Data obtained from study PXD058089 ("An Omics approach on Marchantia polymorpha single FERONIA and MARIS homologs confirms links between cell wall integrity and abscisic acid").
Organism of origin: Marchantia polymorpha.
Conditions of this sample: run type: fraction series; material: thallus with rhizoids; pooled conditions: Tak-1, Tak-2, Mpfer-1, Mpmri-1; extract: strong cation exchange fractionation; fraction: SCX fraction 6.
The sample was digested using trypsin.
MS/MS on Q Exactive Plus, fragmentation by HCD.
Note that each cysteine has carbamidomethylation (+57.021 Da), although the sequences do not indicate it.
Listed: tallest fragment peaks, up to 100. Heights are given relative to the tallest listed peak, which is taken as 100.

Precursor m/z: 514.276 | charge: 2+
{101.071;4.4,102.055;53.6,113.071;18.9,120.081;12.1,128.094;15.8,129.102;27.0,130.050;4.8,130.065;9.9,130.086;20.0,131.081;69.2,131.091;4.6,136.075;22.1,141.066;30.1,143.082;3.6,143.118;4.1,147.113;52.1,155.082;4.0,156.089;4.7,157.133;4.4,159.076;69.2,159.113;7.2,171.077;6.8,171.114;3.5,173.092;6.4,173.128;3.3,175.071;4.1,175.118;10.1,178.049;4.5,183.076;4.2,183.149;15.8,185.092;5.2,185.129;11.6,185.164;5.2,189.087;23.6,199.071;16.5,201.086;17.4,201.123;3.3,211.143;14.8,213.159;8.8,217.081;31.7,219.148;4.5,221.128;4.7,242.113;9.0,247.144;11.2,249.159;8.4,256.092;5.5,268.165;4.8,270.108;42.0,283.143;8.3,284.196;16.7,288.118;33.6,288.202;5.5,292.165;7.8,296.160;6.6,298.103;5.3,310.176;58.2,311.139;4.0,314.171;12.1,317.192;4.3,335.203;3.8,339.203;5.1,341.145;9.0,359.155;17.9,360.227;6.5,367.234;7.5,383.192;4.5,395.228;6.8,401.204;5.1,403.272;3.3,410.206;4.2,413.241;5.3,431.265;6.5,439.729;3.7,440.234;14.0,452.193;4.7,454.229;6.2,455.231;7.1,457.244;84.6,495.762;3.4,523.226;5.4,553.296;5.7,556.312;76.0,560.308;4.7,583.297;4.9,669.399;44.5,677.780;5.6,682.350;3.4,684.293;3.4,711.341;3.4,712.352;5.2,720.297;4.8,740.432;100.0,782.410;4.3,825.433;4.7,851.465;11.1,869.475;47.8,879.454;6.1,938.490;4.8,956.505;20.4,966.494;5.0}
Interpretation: ASEAIVFYK
Chance of being right: 0.99
Other contenders: none close
PTMs: none; Formula: C49H74N10O14; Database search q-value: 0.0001; Taxon: Marchantia polymorpha
Interpreted peaks: 102.06 = E immonium; 120.08 = F immonium; 129.10 = y(1)-H2O; 130.09 = y(1)-NH3; 131.08 = a(2); 131.09 = y(1)-NH3 13C; 136.08 = Y immonium; 141.07 = b(2)-H2O; 147.11 = y(1); 157.13 = int AI-CO; 159.08 = b(2); 173.09 = int EA-CO; 183.08 = int EA-H2O; 185.13 = int AI; 185.16 = int IV-CO; 189.09 = int SE-CO; 199.07 = int SE-H2O; 201.09 = int EA; 213.16 = int IV; 217.08 = int SE; 219.15 = int VF-CO; 247.14 = int VF; 270.11 = b(3)-H2O; 283.14 = int FY-CO; 284.20 = int AIV; 288.12 = b(3); 292.17 = y(2)-H2O; 296.16 = int EAI-H2O; 310.18 = y(2); 311.14 = int FY; 314.17 = int EAI; 335.20 = y(5)++; 341.15 = b(4)-H2O; 359.16 = b(4); 360.23 = int IVF; 401.20 = int SEAI; 410.21 = int VFY; 413.24 = int EAIV; 431.27 = int AIVF; 454.23 = b(5)-H2O; 457.24 = y(3); 553.30 = b(6)-H2O; 556.31 = y(4); 669.40 = y(5); 740.43 = y(6); 851.47 = y(7)-H2O; 869.48 = y(7); 938.49 = y(8)-H2O; 956.51 = y(8)